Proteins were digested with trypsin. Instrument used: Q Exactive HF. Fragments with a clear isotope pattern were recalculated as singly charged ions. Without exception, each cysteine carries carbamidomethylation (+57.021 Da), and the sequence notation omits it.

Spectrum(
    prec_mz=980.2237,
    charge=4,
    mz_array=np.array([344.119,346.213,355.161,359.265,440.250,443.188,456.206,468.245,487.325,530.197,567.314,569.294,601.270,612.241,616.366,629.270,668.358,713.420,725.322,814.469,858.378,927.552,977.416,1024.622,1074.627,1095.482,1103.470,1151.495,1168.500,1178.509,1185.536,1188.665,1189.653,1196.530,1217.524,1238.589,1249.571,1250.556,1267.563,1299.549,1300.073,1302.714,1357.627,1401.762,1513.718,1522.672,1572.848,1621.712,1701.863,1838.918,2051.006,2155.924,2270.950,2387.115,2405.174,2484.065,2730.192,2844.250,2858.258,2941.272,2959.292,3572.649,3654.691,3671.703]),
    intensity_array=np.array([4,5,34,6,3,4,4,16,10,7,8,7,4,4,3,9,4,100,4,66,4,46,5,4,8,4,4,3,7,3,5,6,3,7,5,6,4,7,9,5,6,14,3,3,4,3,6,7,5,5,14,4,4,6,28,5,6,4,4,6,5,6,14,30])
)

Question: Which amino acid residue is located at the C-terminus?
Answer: K (lysine).

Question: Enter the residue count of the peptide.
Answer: 34 residues in total.

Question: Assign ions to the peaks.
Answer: {"359.27": "y3 +IVK", "487.33": "y4 +Q", "616.37": "y5 +E", "713.42": "y6 +P", "814.47": "y7 +T", "927.55": "y8 +L", "1074.63": "y9 +F", "1188.67": "y10 +N", "1302.71": "y11 +N", "1401.76": "y12 +V", "1572.85": "y14 +GN", "1701.86": "y15 +E", "1838.92": "y16 +H", "2051.01": "y18 +PD", "2405.17": "y21 +PQE", "1238.59": "y22^2 +A", "3572.65": "y31", "3671.70": "y32 +V", "346.21": "b3 +FVV", "1513.72": "b13", "2730.19": "b24", "2844.25": "b25 +N", "2387.12": "y21-18", "858.38": "b7-17", "1250.56": "b22-17^2", "1300.07": "b23-17^2", "3654.69": "b32-18", "344.12": "int(DNN)", "355.16": "int(PQE)", "443.19": "int(VDNN)", "456.21": "int(TPEQ)", "468.25": "int(PEQI)", "530.20": "int(DNNW)", "567.31": "int(PEQIV)"}

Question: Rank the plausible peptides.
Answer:
  FVVDNNWITDHTAPQEPDHEGNVNNFLTPEQIVK [confident, 99%]

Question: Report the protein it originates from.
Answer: AMP-activated protein kinase glycogen-binding domain-containing protein (BJF96_g7066, A0AA45AK35), residues 56 to 89; it is shared, with other genes numbering 1.

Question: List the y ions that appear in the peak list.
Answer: y3, y4, y5, y6, y7, y8, y9, y10, y11, y12, y14, y15, y16, y18, y21, y22, y31 and y32.

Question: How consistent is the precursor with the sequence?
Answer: The m/z should be 980.2237 in theory, so the error is 0.0 ppm.